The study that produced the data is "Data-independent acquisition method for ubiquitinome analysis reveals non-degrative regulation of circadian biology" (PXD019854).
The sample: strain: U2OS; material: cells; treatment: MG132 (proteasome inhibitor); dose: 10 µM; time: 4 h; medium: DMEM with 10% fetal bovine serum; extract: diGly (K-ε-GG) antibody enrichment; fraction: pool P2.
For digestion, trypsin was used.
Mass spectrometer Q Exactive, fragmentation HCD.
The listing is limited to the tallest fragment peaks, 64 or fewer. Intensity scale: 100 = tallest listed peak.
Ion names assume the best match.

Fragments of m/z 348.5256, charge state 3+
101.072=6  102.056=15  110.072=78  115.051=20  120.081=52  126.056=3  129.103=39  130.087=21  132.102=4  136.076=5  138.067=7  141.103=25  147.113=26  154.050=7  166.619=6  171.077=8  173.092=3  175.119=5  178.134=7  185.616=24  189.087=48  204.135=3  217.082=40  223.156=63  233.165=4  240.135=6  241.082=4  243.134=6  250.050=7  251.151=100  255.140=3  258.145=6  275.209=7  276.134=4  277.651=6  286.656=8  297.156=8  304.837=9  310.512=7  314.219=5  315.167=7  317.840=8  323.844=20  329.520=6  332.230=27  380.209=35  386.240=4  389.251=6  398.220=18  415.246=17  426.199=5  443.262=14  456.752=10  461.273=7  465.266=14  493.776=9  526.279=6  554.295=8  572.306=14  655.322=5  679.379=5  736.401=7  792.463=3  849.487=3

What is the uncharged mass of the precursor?
It comes to 1042.555 Da, via (m/z − 1.00728) × 3.

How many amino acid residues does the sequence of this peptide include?
Residue count: 7.

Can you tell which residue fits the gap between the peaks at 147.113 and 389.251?
A difference of 242.138 is observed; it matches lysine (K) with a diglycine remnant of ubiquitin, residue mass 242.138.

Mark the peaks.
147.113: y1+ +K; 389.251: y2+ +K[+114.0429]; 251.151: b2+ +HL; 398.220: b3+ +F; 526.279: b4+ +Q; 655.322: b5+ +E; 129.103: y1-H2O+; 130.087: y1-NH3+; 315.167: y4-NH3++; 380.209: b3-H2O+; 223.156: a2+; 276.134: internal FQ; 101.072: immonium Q; 102.056: immonium E; 110.072: immonium H; 120.081: immonium F

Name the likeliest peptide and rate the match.
HLFQEK[+114.0429]K, probability 95%

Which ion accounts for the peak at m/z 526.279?
mz=526.279; ion=b4+; description=the first 4 residues (HLFQ), charge 1+